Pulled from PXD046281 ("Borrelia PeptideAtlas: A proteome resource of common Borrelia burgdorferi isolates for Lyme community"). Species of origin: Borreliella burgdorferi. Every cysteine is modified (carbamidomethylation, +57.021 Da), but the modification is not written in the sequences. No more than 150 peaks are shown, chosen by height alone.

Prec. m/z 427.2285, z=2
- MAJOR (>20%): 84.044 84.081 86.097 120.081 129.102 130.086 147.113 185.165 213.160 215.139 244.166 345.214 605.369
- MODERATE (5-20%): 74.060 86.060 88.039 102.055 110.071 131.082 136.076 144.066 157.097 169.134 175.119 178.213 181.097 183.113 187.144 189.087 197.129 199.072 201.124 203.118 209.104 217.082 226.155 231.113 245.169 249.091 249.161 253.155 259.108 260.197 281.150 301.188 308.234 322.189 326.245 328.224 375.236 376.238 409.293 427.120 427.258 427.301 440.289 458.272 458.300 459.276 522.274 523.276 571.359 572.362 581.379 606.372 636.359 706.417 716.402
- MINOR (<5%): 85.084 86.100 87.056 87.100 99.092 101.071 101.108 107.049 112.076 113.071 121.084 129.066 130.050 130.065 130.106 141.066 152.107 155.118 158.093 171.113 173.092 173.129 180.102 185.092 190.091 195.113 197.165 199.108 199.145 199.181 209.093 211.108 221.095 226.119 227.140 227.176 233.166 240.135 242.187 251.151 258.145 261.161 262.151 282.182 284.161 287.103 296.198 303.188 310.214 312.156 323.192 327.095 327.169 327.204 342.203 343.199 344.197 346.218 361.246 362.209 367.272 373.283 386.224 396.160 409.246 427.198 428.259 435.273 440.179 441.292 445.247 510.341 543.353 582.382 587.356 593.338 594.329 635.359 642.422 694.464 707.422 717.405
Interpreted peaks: y1 +K 147.113 | y2 +P 244.166 | y3 +T 345.214 | y4 +L 458.300 | y5 +F 605.369 | y5^2+ 303.188 | y6 +T 706.417 | b2 +M(+15.99)T 249.091 | b3 +F 396.160 | y1-H2O 129.102 | y1-NH3 130.086 | y2-H2O 226.155 | y2-NH3 227.140 | y3-H2O 327.204 | y4-H2O 440.289 | y5-H2O 587.356 | b2-CH4SO 185.092 | b4-CH4SO 445.247 | a2 221.095 | internal TFL-H2O 344.197 | internal TFL 362.209 | immonium T 74.060 | immonium K-NH3 84.081 | immonium L/I 86.097 | immonium K 101.108 | immonium F 120.081 | immonium K-NH3 isotope 85.084 | immonium L/I isotope 87.100 | immonium F isotope 121.084 | y2 isotope 245.169 | y3 isotope 346.218 | y4-H2O isotope 441.292 | y5 isotope 606.372 | y6 isotope 707.422
Candidate peptides:
- M(+15.99)TFLTPK (confident)
Molecular formula: C39H64N8O11S | Monoisotopic mass: 852.4415 Da | Cleavages seen: 6 of 6 | Stretches of unproven order: none